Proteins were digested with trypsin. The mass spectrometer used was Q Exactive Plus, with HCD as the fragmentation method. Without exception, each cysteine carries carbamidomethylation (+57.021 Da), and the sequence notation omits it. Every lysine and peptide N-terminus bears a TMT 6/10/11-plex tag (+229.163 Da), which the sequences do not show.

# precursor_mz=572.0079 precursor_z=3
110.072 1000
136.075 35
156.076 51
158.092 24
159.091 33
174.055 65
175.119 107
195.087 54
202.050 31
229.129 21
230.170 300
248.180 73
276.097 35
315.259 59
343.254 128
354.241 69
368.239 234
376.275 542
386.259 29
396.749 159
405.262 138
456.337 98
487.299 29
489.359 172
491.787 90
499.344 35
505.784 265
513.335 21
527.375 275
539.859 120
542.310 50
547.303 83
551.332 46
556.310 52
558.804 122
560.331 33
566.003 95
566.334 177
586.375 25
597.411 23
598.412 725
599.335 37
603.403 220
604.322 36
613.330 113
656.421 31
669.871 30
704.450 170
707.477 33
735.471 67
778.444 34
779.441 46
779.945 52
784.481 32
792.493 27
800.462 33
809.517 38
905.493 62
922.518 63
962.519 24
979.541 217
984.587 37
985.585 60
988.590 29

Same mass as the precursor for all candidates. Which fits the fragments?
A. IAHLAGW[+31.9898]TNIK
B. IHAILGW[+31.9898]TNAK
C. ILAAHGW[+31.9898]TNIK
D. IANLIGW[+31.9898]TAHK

Choice C, ILAAHGW[+31.9898]TNIK. Matches among the b and y ions: 15 for A, 3 for B, 19 for C and 4 for D.

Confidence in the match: good
Matched peaks: 110.072 imm(H); 598.412 b4; 376.275 y1; 230.170 cleaved tag; 527.375 b3; 505.784 b7++; 368.239 b5++; 603.403 y3; 979.541 y6; 566.334 precursor-NH3+++; 489.359 y2; 704.450 y4; 396.749 b6++; 343.254 b1; 558.804 y7++; 613.330 b9++; 456.337 b2; 566.003 precursor-H2O+++; 547.303 b8-H2O++; 735.471 b5; 922.518 y5; 905.493 y5-NH3; 315.259 a1; 195.087 internal HG; 556.310 b8++; 604.322 b9-H2O++; 276.097 internal GW[+31.9898]; 159.091 imm(W); 707.477 a5; 669.871 b10++; 792.493 b6; 586.375 y3-NH3; 962.519 y6-NH3